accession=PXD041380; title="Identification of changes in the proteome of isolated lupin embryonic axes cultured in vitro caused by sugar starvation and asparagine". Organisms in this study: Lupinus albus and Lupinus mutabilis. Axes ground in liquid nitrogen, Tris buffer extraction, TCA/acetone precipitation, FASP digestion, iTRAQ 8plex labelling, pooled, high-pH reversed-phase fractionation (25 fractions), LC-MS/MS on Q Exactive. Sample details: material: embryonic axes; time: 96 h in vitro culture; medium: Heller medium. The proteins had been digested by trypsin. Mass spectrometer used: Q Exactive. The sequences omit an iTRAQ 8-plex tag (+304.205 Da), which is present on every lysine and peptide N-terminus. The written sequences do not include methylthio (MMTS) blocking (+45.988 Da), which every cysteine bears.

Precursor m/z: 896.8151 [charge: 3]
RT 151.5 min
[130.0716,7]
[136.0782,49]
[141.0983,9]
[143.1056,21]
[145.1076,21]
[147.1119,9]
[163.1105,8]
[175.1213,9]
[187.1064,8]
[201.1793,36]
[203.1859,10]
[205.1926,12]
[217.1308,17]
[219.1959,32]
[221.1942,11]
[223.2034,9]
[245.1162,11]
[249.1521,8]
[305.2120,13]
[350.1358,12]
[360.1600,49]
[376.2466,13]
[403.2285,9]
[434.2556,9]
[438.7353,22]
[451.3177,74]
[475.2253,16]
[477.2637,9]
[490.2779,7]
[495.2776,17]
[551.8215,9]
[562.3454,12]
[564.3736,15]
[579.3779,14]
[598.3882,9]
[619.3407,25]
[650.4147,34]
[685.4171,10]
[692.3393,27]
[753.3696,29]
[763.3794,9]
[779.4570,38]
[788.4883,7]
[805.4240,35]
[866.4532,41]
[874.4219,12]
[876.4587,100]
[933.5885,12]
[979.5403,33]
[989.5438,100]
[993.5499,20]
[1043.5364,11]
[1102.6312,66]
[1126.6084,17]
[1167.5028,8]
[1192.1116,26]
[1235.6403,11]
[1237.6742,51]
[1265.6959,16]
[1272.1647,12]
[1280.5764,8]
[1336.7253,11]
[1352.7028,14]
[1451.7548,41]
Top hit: EEELALLYADPFDVEAQK (prob. 99%)
Modifications: only the fixed ones
Molecular formula: C108[13C]14H190N26[15N]2O39
Calculated monoisotopic mass: 2687.4155 Da
Share of listed intensity explained: 54%
Cleavages seen: 14 of 17
Order taken from the database: P11-F12, D13-V14
Annotation:
y1 451.3177
y2 579.3779
y3 650.4147
y4 779.4570
y6 993.5499
y8 1237.6742
y8(2+) 619.3407
y9 1352.7028
b1 434.2556
b3 692.3393
b4 805.4240
b5 876.4587
b6 989.5438
b7 1102.6312
b8 1265.6959
b9 1336.7253
b10 1451.7548
y2-NH3 562.3454
internal-YAD 350.1358
immonium Y 136.0782
whole tag 305.2120